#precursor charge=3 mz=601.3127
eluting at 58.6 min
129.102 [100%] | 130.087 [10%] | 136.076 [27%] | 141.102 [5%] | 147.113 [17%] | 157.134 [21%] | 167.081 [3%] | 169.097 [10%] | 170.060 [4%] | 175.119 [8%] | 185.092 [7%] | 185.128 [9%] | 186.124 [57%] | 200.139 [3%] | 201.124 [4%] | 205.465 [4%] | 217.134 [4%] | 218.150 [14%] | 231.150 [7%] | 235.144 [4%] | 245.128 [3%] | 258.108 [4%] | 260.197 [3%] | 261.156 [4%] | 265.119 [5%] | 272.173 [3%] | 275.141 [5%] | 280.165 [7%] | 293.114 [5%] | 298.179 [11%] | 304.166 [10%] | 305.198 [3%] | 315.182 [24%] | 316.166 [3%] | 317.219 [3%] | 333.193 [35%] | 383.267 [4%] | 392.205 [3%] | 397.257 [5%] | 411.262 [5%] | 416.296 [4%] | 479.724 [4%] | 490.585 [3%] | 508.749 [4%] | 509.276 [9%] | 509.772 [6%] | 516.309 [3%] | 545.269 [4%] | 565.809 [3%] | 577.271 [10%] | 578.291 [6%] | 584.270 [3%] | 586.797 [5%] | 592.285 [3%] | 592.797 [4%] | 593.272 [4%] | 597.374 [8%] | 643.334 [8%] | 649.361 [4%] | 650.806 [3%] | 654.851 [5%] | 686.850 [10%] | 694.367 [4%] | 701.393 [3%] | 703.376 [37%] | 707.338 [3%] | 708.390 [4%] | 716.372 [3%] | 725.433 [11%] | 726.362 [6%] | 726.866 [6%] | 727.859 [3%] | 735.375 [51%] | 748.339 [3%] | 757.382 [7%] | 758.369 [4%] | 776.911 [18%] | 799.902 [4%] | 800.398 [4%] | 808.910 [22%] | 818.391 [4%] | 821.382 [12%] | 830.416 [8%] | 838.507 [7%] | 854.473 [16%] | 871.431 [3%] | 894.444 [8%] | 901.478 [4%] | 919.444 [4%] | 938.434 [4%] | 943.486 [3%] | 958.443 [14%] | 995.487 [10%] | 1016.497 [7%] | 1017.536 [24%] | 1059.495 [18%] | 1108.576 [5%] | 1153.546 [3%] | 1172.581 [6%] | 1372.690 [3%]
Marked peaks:
129.102: y1-H2O
186.124: b2
735.375: y13^2
703.376: y13-CH4SO^2
333.193: b3
315.182: b3-H2O
808.910: y14^2
1059.495: y9
776.911: y14-CH4SO^2
147.113: y1
218.150: y2
958.443: y8
821.382: y7
725.433: b7-H2O
995.487: y9-CH4SO
686.850: y12^2
130.087: y1-NH3
169.097: b2-NH3
894.444: y8-CH4SO
643.334: y11^2
757.382: y7-CH4SO
185.092: internal PS
1172.581: y10
726.866: y13-NH3^2
578.291: y5
726.362: y13-H2O^2
411.262: internal PSLL
654.851: y12-CH4SO^2
1108.576: y10-CH4SO
586.797: y10^2
800.398: y14-NH3^2
479.724: y8^2
799.902: y14-H2O^2
217.134: internal FP-CO
201.124: y2-NH3
707.338: y6
305.198: a3
316.166: b3-NH3
245.128: internal FP
317.219: y3
200.139: y2-H2O
490.585: y13^3
1372.690: y12
167.081: internal PS-H2O
Candidates, best first:
1) GKFPSLLTHNENM(ox)VAK [99%]
Elemental formula: C79H128N22O24S
Monoisotopic mass: 1800.9193 Da
Precursor error: -1.7 ppm
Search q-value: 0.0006
From protein: Large ribosomal subunit protein uL1 (RPL10A, P62906)
Location: 132-147
Neutral mass: 1800.916 Da
Termini: one end was not made by the enzyme

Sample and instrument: Species: Homo sapiens. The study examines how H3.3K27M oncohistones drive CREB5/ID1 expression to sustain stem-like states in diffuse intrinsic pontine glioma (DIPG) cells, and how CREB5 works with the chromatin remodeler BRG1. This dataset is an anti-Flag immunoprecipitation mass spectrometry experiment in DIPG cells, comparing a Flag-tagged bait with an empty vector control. Proteolysis: trypsin. Mass spectrometer Q Exactive HF, fragmentation HCD.